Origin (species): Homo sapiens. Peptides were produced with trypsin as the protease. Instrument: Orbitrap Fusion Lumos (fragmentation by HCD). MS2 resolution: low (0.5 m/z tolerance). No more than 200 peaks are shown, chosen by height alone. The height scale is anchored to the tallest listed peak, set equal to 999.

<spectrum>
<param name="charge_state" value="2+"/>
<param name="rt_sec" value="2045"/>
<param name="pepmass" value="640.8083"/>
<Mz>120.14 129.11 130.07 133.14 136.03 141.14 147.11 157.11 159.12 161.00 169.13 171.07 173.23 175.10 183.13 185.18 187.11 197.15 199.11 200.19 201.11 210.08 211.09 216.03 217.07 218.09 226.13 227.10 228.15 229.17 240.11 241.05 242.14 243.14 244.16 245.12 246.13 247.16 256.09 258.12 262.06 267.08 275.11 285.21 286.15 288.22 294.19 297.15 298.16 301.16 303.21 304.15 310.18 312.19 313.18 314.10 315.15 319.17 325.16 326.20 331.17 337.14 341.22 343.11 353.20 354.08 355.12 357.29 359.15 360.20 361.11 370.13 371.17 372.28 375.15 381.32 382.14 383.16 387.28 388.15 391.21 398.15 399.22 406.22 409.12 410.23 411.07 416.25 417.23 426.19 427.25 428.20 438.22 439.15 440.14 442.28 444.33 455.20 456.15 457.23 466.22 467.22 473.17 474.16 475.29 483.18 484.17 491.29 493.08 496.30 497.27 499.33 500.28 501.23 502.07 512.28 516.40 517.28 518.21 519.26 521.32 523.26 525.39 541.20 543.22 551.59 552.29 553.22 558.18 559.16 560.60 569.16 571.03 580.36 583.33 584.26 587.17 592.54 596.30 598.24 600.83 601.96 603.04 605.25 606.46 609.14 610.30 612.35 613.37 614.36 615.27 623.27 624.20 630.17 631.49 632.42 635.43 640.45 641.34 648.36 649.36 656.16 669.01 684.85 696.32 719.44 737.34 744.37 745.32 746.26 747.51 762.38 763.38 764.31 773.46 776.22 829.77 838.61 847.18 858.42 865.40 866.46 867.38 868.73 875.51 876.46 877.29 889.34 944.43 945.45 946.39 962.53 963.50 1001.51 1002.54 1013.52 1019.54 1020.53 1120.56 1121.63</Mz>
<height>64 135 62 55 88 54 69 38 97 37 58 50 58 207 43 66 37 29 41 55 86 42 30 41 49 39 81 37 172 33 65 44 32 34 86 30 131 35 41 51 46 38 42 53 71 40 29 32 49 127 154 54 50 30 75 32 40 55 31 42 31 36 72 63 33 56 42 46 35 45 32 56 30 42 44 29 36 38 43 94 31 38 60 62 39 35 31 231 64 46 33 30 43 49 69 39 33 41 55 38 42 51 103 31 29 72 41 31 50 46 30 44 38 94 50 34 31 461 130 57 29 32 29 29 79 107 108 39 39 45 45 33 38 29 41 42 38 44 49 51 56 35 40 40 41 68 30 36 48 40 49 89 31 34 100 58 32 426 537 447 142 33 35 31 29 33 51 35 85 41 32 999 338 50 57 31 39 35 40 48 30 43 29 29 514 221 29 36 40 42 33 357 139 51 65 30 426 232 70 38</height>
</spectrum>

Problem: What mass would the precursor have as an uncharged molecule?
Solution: 1279.602 Da. Working: subtract the proton mass 1.00728 from the m/z, then multiply by 2.

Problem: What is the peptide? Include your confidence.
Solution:
1) C[+57.0215]TGSLNMTLQR - 0.99

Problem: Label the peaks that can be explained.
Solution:
175.10 → y1
244.16 → b2-H2O
262.06 → b2
301.16 → b3-H2O
303.21 → y2
319.17 → b3
388.15 → b4-H2O
406.22 → b4
416.25 → y3
417.23 → y3 isotope
501.23 → b5-H2O
517.28 → y4
518.21 → y4 isotope
615.27 → b6-H2O
648.36 → y5
649.36 → y5 isotope
744.37 → y6-H2O
745.32 → y6-NH3
762.38 → y6
763.38 → y6 isotope
865.40 → b8
875.51 → y7
876.46 → y7 isotope
962.53 → y8
963.50 → y8 isotope
1001.51 → y9-H2O
1019.54 → y9
1020.53 → y9 isotope
1120.56 → y10
1121.63 → y10 isotope